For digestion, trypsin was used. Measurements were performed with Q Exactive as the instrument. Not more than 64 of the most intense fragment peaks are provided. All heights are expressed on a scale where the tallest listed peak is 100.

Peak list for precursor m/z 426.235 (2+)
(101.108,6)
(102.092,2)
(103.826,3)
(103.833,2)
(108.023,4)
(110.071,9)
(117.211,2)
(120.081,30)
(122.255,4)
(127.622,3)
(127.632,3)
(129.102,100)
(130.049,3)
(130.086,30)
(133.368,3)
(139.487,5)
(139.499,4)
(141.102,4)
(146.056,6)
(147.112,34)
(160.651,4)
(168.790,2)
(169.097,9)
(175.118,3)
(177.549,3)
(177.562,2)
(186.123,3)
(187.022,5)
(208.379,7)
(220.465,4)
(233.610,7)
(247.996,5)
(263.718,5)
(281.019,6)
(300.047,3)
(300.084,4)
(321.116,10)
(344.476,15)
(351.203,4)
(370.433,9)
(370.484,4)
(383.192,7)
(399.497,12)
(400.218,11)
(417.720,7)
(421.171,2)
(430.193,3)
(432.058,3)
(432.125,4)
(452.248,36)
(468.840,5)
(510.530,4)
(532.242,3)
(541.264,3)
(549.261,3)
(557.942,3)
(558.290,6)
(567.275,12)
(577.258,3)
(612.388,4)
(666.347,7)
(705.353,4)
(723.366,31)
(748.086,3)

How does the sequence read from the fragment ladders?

The precursor at m/z 426.235, charge 2+, has a neutral mass of 850.455 Da.

For the y series, read from the C-terminus and start from water plus a proton (19.018):
y1 147.112: +128.094 = K
y3 351.203: +204.091 = a gap that fits F + G (order open)
y4 452.248: +101.045 = T
y5 567.275: +115.027 = D
y6 666.347: +99.072 = V
y7 723.366: +57.019 = G
From the final y ion to the full peptide (MH+): 128.10 = K

Take a proton (1.007) as the start and read the b series from the N-terminus:
b2 186.123: +185.116 = a gap that fits G + K (order open)
b4 400.218: +214.095 = a gap that fits D + V (order open)
b6 558.290: +158.072 = a gap that fits A + S, or G + T (order open)
b7 705.353: +147.063 = F
Taking water and the last b ion from MH+ leaves 128.10 = K

The complement of y 351.203 lies 57.02 from b 558.290: G

The peptide comes out as KGVDTGFK, calculated mass 850.455 Da.

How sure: very strong, 99%
Fragment matches: a1 = 101.108 | imm F = 120.081 | y1-H2O = 129.102 | y1-NH3 = 130.086 | y1 = 147.112 | b2-NH3 = 169.097 | b2 = 186.123 | y3 = 351.203 | b4-NH3 = 383.192 | b4 = 400.218 | prec-NH3++ = 417.720 | internal DTGF = 421.171 | y4 = 452.248 | b6-NH3 = 541.264 | y5-H2O = 549.261 | b6 = 558.290 | y5 = 567.275 | y6 = 666.347 | b7 = 705.353 | y7 = 723.366